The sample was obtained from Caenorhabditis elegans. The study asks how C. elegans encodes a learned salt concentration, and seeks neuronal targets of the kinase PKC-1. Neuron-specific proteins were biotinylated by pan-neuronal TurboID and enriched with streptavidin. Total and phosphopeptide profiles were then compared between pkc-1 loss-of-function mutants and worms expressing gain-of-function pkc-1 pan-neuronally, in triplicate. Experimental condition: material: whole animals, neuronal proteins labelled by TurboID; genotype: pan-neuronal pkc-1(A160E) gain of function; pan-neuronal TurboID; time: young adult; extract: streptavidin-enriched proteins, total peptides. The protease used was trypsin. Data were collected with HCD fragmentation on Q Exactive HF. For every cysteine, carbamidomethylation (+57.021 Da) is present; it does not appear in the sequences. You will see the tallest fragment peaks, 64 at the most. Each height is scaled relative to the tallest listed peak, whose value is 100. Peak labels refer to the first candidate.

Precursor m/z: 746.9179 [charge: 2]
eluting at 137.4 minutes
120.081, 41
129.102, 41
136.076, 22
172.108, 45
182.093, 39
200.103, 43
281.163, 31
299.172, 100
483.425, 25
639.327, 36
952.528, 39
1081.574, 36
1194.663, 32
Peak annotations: 639.327 y5 | 952.528 y8 +SLI | 1081.574 y9 +E | 1194.663 y10 +I | 200.103 b2 +QA | 299.172 b3 +V | 129.102 y1-H2O | 182.093 b2-H2O | 281.163 b3-H2O | 172.108 a2 | 136.076 Y immonium
Proposed peptide: QAVIESLITEYVK
Assignment confidence: 90%
PTMs: none
Calculated mass: 1491.8185 Da
Bond coverage: 5 of 12
Measured neutral mass: 1491.821 Da